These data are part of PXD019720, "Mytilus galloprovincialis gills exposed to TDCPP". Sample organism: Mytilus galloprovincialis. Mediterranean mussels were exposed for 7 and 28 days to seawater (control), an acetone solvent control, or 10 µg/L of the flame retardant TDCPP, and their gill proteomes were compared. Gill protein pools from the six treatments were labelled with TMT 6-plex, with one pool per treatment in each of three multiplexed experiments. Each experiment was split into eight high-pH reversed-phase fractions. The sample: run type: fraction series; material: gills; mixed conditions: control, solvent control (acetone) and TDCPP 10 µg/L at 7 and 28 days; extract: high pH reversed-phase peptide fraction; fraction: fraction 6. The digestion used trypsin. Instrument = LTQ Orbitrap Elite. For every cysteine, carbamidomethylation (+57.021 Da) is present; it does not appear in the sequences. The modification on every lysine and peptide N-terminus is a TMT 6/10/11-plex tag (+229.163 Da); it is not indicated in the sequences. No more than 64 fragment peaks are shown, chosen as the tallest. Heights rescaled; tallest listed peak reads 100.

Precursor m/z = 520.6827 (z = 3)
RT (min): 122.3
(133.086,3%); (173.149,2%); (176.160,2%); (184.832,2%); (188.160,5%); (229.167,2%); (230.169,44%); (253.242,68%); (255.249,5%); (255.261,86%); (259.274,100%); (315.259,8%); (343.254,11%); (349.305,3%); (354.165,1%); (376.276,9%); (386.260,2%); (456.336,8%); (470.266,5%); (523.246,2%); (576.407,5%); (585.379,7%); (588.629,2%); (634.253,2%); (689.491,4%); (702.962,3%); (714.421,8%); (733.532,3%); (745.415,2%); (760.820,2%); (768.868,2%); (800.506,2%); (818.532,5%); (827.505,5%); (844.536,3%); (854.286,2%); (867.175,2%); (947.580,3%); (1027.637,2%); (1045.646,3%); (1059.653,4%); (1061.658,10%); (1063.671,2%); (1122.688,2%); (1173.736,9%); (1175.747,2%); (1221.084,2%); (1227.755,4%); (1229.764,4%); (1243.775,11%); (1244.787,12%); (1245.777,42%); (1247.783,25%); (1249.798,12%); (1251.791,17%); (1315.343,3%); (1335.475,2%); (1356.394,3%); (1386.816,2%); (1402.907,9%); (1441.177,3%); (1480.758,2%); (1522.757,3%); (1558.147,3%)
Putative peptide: LLEELKK - 65%; else LLEEIKK - 20%
Matched peaks, assuming the first: 376.276: y1; 733.532: y2; 343.254: b1; 456.336: b2; 585.379: b3; 714.421: b4; 827.505: b5; 315.259: a1; 230.169: tag ion